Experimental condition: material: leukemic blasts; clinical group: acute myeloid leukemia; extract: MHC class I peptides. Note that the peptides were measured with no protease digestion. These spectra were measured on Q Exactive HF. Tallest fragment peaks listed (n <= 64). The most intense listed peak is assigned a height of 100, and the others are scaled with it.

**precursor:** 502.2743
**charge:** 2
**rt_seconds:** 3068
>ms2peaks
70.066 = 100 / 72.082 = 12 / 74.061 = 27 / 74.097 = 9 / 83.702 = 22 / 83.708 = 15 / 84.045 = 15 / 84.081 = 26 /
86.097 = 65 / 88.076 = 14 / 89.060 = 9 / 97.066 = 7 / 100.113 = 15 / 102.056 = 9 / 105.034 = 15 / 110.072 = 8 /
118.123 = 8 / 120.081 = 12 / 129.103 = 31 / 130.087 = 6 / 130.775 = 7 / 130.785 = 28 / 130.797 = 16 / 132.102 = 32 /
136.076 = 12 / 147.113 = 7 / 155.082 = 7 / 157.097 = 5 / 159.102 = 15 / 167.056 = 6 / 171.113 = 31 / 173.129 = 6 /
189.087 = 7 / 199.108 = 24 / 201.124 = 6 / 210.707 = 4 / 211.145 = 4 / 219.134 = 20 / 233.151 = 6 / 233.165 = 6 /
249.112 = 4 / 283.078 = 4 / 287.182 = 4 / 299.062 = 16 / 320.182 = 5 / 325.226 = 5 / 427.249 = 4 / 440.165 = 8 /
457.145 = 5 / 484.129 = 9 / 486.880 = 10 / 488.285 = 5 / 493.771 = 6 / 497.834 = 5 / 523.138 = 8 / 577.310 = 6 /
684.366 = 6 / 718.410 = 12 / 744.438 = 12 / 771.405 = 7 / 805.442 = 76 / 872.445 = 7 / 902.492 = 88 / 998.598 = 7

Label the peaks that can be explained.
- 132.10: y1 +L
- 219.13: y2 +S
- 320.18: y3 +T
- 718.41: y6 +ERI
- 805.44: y7 +S
- 902.49: y8 +P
- 199.11: b2 +TP
- 684.37: b6
- 872.45: b8 +TS
- 201.12: y2-H2O
- 74.06: a1
- 171.11: a2
- 189.09: int. TS
- 70.07: imm P
- 84.05: imm E-H2O
- 86.10: imm L/I
- 102.06: imm E

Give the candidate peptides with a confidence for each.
{"TPSERITSL": 0.99}